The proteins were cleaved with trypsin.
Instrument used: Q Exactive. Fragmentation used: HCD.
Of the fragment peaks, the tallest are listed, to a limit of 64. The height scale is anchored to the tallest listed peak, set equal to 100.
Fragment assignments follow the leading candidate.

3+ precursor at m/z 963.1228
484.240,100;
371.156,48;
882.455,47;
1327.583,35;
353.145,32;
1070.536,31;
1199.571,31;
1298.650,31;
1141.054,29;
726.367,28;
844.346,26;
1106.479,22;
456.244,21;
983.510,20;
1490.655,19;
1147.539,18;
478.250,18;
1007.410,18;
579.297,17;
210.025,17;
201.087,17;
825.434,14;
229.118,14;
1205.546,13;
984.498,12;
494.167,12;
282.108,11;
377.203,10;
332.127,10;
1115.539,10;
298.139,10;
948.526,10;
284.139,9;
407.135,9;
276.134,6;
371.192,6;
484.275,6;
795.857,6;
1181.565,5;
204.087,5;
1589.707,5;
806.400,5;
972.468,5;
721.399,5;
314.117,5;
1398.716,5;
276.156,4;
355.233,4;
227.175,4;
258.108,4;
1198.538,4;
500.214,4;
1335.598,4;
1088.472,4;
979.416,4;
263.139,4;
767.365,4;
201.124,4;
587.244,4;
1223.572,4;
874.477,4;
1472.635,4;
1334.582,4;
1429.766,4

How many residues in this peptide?
27 residues long.

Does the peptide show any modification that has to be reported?
No modification to report.

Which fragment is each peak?
276.156 [y2] | 377.203 [y3] | 478.250 [y4] | 579.297 [y5] | 726.367 [y6] | 825.434 [y7] | 882.455 [y8] | 983.510 [y9] | 1070.536 [y10] | 1199.571 [y11] | 1298.650 [y12] | 371.156 [b4] | 484.240 [b5] | 767.365 [b7] | 1198.538 [b12] | 1327.583 [b13] | 1490.655 [b14] | 1589.707 [b15] | 1181.565 [y11-18] | 282.108 [b3-18] | 353.145 [b4-18] | 1472.635 [b14-18] | 456.244 [a5] | 201.087 [internal AE] | 201.124 [internal VE-28] | 229.118 [internal VE] | 258.108 [internal GAE] | 263.139 [internal YV] | 284.139 [internal PW] | 500.214 [internal PWSE] | 587.244 [internal PWSES]

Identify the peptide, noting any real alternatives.
DPSAIPWSESGAEYVVESTGVFTTTEK
P(correct): 99%
Alternatives: n/a

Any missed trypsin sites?
None.

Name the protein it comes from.
Glyceraldehyde-3-phosphate dehydrogenase (PLOB_00039799, A0ABN8N263), residues 130 to 156.

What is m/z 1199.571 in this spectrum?
Ion y11 is the peak at m/z 1199.571: the last 11 residues (ESTGVFTTTEK), charge 1+.